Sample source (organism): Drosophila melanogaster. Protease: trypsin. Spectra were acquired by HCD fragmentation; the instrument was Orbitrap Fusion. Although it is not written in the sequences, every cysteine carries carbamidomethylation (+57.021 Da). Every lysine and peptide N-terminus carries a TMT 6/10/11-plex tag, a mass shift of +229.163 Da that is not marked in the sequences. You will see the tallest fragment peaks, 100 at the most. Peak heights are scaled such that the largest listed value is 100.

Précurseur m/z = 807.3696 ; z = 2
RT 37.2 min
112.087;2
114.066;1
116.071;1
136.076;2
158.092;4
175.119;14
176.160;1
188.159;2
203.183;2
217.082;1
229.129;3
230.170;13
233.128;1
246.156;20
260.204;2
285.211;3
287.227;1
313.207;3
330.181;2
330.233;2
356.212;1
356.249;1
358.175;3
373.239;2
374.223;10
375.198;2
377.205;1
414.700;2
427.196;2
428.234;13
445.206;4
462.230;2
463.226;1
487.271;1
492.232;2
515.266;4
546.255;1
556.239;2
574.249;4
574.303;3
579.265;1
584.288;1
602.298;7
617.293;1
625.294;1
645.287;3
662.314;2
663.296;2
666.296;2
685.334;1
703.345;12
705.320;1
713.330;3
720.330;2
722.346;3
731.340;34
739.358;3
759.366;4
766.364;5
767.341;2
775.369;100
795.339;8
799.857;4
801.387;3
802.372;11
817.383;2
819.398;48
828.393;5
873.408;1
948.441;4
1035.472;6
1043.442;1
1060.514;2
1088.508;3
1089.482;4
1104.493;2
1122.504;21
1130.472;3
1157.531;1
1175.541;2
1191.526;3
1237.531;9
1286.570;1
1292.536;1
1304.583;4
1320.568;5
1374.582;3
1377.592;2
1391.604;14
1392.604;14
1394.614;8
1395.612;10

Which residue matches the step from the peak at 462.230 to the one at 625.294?
The spacing of 163.064 matches tyrosine (Y), whose residue mass is 163.063.

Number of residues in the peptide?
12 amino acid residues.

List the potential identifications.
M(+15.99)DSSEPPYSEAR [almost certain]

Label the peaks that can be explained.
| m/z | ion |
|---|---|
| 175.12 | y1+ |
| 246.16 | y2+ |
| 375.20 | y3+ |
| 462.23 | y4+ |
| 625.29 | y5+ |
| 722.35 | y6+ |
| 819.40 | y7+ |
| 948.44 | y8+ |
| 1035.47 | y9+ |
| 1122.50 | y10+ |
| 1237.53 | y11+ |
| 377.21 | b1+ |
| 492.23 | b2+ |
| 579.27 | b3+ |
| 666.30 | b4+ |
| 795.34 | b5+ |
| 158.09 | y1-NH3+ |
| 229.13 | y2-NH3+ |
| 358.18 | y3-NH3+ |
| 445.21 | y4-NH3+ |
| 705.32 | y6-NH3+ |
| 801.39 | y7-H2O+ |
| 802.37 | y7-NH3+ |
| 1104.49 | y10-H2O+ |
| 428.23 | b2-CH4SO+ |
| 515.27 | b3-CH4SO+ |
| 602.30 | b4-CH4SO+ |
| 731.34 | b5-CH4SO+ |
| 828.39 | b6-CH4SO+ |
| 1088.51 | b8-CH4SO+ |
| 1175.54 | b9-CH4SO+ |
| 1304.58 | b10-CH4SO+ |
| 767.34 | a5+ |
| 775.37 | precursor-CH4SO++ |
| 574.25 | PPYSE internal |
| 645.29 | PPYSEA internal |
| 112.09 | R-NH3 immonium |
| 136.08 | Y immonium |
| 230.17 | tag ion |

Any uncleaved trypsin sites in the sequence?
There are none.

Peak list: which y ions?
y1, y2, y3, y4, y5, y6, y7, y8, y9, y10 and y11.

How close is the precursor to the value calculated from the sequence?
Computed m/z 807.3694, giving +0.3 ppm error.

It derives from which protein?
Elongation factor 1-alpha 1 (eEF1alpha1, P08736), residues 155 to 166.